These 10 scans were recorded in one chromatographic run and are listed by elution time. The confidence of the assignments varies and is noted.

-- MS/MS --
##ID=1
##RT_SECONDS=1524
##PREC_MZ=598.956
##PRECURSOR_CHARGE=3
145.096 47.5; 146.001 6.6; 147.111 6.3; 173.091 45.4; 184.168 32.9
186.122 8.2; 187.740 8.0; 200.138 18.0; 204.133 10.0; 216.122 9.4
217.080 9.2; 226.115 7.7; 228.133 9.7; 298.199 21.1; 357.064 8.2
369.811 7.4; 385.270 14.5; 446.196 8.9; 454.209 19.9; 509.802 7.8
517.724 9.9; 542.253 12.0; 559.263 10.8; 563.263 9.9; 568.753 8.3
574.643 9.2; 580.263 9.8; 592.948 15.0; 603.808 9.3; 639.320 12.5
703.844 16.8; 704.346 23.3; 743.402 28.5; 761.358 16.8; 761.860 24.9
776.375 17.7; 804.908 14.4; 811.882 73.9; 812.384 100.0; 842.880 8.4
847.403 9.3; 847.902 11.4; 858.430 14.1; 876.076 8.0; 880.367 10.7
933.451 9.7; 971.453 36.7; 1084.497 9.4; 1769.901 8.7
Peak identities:
y1	147.111
y2	204.133
y7	743.402
y8	858.430
y10²⁺	603.808
y11²⁺	639.320
y12²⁺	703.844
y13²⁺	761.358
y14²⁺	811.882
y15²⁺	847.403
b2	173.091
y2-H2O	186.122
b9-H2O²⁺	517.724
a2	145.096
p-H2O³⁺	592.948
y12²⁺ M+1	704.346
y13²⁺ M+1	761.860
y14²⁺ M+1	812.384
y15²⁺ M+1	847.902
Match: TATDEAYK[Carbamidomethyl]DPSNLQGK - 70%

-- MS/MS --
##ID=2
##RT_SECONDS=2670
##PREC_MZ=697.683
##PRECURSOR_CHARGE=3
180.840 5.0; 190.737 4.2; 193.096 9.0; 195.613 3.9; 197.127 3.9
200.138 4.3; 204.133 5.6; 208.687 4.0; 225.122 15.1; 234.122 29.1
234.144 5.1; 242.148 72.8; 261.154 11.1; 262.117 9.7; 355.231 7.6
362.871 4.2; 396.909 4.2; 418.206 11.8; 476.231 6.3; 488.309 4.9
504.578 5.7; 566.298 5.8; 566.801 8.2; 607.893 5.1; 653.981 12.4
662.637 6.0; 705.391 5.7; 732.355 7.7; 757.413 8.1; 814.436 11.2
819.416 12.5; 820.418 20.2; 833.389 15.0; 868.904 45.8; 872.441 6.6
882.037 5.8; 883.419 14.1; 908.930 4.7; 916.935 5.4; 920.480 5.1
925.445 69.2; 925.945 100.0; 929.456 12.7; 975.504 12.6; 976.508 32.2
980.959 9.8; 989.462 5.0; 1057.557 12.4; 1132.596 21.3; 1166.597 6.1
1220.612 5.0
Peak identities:
y1	204.133
y2	261.154
y7	814.436
y8	929.456
y9	1057.557
y10	1220.612
y12²⁺	732.355
y14²⁺	833.389
y15²⁺	868.904
y16²⁺	925.445
b2	242.148
b3	355.231
y16-NH3²⁺	916.935
y17-NH3²⁺	980.959
b2-NH3	225.122
y16²⁺ M+1	925.945
Match: LQIASDENYKDPTNLQGK[Carbamidomethyl] - 40%; LQIASDENYKD[Carbamidomethyl]PTNLQGK - 15%; LQIASDENYK[Carbamidomethyl]DPTNLQGK - 15%
Positional isomers that this scan does not fully resolve.

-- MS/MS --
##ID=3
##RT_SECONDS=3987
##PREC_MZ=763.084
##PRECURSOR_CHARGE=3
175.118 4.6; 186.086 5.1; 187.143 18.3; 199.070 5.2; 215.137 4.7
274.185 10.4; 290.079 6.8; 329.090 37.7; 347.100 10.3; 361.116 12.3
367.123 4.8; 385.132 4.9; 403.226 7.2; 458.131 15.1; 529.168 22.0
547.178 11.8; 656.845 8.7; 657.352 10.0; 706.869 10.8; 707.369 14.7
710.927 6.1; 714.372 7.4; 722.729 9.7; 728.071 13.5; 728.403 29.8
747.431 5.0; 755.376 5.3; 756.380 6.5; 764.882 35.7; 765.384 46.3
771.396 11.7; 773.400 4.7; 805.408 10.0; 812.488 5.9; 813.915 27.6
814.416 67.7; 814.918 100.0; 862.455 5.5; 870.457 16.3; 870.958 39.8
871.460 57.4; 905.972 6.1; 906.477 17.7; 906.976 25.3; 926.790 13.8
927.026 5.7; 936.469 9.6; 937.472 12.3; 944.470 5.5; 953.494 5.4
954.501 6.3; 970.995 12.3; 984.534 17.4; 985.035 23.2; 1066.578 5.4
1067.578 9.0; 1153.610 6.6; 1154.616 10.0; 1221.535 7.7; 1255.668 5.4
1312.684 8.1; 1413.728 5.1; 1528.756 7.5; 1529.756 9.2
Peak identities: no assignments
Match: no peptide assigned

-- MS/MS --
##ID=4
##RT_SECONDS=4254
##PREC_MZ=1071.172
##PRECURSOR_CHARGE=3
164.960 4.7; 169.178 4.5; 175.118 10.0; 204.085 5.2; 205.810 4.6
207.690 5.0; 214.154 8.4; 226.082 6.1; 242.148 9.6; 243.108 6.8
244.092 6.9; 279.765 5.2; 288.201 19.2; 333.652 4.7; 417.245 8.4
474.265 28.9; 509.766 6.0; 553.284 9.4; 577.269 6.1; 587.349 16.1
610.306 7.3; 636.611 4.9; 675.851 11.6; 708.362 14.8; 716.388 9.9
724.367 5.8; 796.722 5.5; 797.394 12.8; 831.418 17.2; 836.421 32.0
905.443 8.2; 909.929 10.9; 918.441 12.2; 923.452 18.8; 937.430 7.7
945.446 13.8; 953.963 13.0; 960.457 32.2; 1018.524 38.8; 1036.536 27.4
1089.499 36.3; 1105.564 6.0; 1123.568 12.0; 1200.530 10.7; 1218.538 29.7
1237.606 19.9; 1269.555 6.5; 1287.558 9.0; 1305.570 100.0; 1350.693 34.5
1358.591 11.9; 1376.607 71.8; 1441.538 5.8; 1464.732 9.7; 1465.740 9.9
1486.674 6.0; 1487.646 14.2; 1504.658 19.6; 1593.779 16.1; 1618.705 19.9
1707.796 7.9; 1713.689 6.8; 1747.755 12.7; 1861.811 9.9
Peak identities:
y1	175.118
y2	288.201
y3	417.245
y4	474.265
y5	587.349
y6	716.388
y7	831.418
y8	960.457
y9	1089.499
y10	1218.538
y11	1305.570
y12	1376.607
y13	1504.658
y14	1618.705
y15	1747.755
y16	1861.811
b2	242.148
b6	708.362
b7	836.421
b8	923.452
b9	1036.536
b10	1123.568
b11	1237.606
b12	1350.693
b12²⁺	675.851
b13	1464.732
b14	1593.779
b14²⁺	797.394
b16²⁺	918.441
b17²⁺	953.963
y10-H2O	1200.530
y11-H2O	1287.558
y12-H2O	1358.591
y13-NH3	1487.646
b5-H2O	577.269
b8-H2O	905.443
b9-H2O	1018.524
b9-H2O²⁺	509.766
b10-H2O	1105.564
b10-H2O²⁺	553.284
b11-H2O²⁺	610.306
b16-NH3²⁺	909.929
b17-NH3²⁺	945.446
a2	214.154
int NE-H2O	226.082
int NQ	243.108
int NE	244.092
b13 M+1	1465.740
Match: [Carbamidomethyl]-IAESHLQSISNLNENQASEEEDELGELR - 65%

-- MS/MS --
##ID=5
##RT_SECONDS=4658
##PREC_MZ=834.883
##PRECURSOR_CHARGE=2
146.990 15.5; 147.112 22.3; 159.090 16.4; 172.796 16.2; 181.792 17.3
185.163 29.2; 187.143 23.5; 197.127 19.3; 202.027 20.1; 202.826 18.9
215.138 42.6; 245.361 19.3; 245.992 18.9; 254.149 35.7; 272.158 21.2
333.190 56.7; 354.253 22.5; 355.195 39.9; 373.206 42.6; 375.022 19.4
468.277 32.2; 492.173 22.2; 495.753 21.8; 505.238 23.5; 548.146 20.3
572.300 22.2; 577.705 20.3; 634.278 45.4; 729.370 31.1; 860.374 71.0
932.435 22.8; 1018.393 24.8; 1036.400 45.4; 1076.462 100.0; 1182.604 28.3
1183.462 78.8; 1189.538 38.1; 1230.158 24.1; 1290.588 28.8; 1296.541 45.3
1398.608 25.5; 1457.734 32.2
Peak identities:
y1	147.112
y2	333.190
y4	505.238
y5	634.278
y8	1036.400
y9	1183.462
y10	1296.541
b3	272.158
b4	373.206
y8-H2O	1018.393
b3-H2O	254.149
b4-H2O	355.195
b5-H2O	468.277
int LT-CO	187.143
int LT-H2O	197.127
int LT	215.138
imm. W	159.090
Match: ASLTLFC[Carbamidomethyl]P[Oxidation]EEGDWK - 70%

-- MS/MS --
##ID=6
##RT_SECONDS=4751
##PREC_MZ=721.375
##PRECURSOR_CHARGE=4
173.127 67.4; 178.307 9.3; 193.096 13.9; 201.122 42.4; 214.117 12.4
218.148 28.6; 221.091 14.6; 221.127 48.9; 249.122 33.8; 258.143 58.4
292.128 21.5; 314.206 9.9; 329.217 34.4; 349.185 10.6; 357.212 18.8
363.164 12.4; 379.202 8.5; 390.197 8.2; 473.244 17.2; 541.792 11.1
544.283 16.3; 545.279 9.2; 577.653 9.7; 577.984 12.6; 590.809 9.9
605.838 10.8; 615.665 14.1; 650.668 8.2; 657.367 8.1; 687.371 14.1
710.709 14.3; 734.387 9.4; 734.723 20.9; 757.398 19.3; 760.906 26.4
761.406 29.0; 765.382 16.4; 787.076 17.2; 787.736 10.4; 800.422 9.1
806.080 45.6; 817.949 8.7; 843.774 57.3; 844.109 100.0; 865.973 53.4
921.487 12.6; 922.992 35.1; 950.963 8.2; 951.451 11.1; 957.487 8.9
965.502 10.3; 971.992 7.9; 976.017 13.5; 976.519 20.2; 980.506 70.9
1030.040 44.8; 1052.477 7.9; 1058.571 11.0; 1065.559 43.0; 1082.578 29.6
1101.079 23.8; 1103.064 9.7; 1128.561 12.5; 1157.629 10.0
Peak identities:
y2	218.148
y4	390.197
y9	976.519
y17³⁺	650.668
b2	201.122
b3	258.143
b4	357.212
b9-H2O	800.422
a2	173.127
a4	329.217
int GVG	214.117
int GYA	292.128
int GYAA	363.164
Match: SLGVGYAAVDNPIFYKPNTAM[Carbamidomethyl]LLGDAK - 30%; SLGVGYAAVDNPIFYKPNTAMLLGD[Carbamidomethyl]AK - 5%
Positional isomers that this scan does not fully resolve.

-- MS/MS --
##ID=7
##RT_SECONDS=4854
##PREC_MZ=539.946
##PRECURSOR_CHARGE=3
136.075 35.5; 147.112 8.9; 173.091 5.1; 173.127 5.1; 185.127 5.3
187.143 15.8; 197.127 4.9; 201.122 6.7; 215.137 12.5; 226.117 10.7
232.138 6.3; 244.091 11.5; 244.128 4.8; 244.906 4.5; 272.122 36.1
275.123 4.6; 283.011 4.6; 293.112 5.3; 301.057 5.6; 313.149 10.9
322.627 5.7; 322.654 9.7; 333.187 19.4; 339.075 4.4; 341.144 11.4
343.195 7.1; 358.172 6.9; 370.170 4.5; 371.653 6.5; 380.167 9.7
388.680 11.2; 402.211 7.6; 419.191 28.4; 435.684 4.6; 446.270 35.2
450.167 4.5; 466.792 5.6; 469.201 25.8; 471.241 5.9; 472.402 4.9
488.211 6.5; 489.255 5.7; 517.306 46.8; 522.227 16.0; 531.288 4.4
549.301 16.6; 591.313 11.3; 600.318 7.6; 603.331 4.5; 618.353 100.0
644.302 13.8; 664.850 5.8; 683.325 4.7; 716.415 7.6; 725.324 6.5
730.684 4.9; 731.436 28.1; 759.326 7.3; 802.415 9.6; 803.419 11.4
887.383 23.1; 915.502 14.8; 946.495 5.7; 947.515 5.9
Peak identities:
y2	232.138
y3	333.187
y4	446.270
y5	517.306
y6	618.353
y7	731.436
y11²⁺	600.318
b2	272.122
b3	419.191
b5	644.302
b6	759.326
b7	887.383
y11-H2O²⁺	591.313
y12-H2O²⁺	664.850
a2	244.128
int TA	173.091
int AL	185.127
int LT-CO	187.143
int LT-H2O	197.127
int LT	215.137
int PQ	226.117
int QD	244.091
int PQD	341.144
int QLT	343.195
int PQDQ	469.201
int DFPQ	488.211
Match: [Carbamidomethyl]-VDFPQDQLTALTGR - 65%; VD[Carbamidomethyl]FPQDQLTALTGR - 5%
Positional isomers that this scan does not fully resolve.

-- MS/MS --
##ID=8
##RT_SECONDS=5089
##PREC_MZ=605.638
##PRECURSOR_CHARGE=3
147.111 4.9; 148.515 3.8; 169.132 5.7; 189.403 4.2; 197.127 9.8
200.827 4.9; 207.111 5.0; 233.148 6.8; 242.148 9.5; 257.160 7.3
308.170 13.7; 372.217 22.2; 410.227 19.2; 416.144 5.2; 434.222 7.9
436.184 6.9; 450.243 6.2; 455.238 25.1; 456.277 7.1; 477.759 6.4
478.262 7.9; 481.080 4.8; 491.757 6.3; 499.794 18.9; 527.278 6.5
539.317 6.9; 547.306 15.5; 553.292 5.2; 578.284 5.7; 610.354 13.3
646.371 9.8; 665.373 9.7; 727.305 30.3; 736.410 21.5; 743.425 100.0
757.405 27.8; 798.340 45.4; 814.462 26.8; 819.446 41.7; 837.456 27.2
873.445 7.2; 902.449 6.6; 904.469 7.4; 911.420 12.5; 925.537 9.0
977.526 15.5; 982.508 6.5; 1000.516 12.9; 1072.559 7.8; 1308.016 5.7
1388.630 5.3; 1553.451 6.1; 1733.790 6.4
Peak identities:
y1	147.111
y3	436.184
y5	727.305
y6	798.340
y7	911.420
b2	242.148
b4	456.277
b7	757.405
b8	904.469
b5-H2O	539.317
b6-H2O	610.354
Match: [Carbamidomethyl]-LALTTAEFLAYQC[Carbamidomethyl]EK - 70%

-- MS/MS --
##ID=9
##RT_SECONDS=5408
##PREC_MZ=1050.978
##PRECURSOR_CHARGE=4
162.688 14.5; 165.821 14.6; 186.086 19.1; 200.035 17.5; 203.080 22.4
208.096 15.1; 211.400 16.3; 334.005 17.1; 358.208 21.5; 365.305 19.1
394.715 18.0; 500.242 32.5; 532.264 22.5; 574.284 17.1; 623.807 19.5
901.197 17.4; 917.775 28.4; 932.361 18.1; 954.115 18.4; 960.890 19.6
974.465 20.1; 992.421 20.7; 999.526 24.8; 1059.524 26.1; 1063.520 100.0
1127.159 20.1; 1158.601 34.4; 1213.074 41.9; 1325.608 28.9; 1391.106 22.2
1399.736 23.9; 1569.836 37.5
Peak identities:
y8	1063.520
y8²⁺	532.264
y22²⁺	1325.608
b9-NH3	992.421
Match: AVC[Carbamidomethyl]C[Carbamidomethyl]VGFSKSNGGNLLC[Carbamidomethyl]AVDESNDHM[Oxidation]LSVWDWAKETK - 35%

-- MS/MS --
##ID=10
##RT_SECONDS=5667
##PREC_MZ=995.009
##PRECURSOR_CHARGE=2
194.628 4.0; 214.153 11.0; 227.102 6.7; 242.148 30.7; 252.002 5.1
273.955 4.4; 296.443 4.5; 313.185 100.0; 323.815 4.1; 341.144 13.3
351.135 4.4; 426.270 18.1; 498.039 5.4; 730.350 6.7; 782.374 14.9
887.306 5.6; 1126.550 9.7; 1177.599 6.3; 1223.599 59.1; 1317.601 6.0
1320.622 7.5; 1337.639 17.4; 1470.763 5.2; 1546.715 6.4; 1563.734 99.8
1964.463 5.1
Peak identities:
y5	730.350
y9	1126.550
y10	1223.599
y11	1337.639
y13	1563.734
y13²⁺	782.374
b2	242.148
b3	313.185
b4	426.270
y11-NH3	1320.622
y13-NH3	1546.715
a2	214.153
int PE	227.102
int PEN	341.144
Match: [Carbamidomethyl]-LAALPENPPAIDWAYYK - 40%

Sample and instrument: The specimen is from Homo sapiens. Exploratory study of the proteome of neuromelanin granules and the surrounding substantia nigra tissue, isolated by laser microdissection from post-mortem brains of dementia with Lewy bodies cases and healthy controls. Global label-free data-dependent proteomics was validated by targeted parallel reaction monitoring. Peptides were generated by digestion with trypsin. Setup: Orbitrap Fusion Lumos, HCD.